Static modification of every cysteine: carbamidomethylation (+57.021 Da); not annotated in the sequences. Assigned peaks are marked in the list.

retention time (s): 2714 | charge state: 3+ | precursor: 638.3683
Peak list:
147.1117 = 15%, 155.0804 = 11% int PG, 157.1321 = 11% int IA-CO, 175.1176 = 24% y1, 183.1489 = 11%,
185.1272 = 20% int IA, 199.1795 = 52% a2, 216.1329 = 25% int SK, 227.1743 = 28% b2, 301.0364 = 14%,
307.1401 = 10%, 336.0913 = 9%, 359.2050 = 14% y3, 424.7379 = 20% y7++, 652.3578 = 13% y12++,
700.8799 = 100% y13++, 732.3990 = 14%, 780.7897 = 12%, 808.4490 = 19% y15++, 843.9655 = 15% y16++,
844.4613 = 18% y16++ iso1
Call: LIASKPGLVADVAYRPSR (prob. 90%)
PTMs: none
Monoisotopic mass: 1912.0894 Da
Precursor mass error: -3.3 ppm
Intensity explained: 81%
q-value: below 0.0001
From protein: Uncharacterized protein (NITMOv2_4556, A0A0K2GJ21)
Protein positions: 337-354
Taxon: Nitrospira moscoviensis

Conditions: Sampled organism(s): Nitrospira moscoviensis. Protease: trypsin. Acquired on Q Exactive.